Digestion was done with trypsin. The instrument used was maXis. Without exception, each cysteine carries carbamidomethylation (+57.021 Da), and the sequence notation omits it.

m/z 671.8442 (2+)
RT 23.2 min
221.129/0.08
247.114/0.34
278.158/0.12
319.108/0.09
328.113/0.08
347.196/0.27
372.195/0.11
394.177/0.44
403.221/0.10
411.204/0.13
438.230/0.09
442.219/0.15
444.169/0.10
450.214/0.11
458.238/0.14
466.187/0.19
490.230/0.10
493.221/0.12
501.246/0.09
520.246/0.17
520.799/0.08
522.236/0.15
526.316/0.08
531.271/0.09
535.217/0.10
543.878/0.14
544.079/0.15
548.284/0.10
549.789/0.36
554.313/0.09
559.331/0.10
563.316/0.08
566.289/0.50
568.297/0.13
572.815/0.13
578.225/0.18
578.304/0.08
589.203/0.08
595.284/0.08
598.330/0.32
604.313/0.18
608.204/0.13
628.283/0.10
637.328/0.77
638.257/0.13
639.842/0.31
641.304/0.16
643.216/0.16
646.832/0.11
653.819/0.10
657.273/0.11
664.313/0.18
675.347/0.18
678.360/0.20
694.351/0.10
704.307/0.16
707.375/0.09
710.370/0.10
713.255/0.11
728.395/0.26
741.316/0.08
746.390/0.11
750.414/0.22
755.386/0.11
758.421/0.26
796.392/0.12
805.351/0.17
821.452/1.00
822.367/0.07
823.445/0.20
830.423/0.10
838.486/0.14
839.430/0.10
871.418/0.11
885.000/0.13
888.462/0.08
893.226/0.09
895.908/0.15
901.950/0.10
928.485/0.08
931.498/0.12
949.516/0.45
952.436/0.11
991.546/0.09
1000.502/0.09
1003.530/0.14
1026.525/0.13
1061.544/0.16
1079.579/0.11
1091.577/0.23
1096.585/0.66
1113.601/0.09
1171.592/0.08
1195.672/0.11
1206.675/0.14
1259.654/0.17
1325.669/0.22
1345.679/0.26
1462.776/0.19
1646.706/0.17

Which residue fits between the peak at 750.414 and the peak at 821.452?
The observed gap, 71.038, agrees with the residue mass of alanine (A), 71.037.

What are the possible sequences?
1) M[Oxidation]VFQALAQYQK (firm, 99%)

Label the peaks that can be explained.
438.230 y3, 566.289 y4, 637.328 y5, 750.414 y6, 821.452 y7, 949.516 y8, 1096.585 y9, 598.330 y10++, 247.114 b2, 394.177 b3, 522.236 b4, 548.284 y4-H2O, 458.238 b4-CH4SO, 639.842 precursor-CH4SO++

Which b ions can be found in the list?
b2, b3 and b4.

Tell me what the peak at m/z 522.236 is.
The peak at m/z 522.236 is the ion b4, which here means the first 4 residues (MVFQ), charge 1+.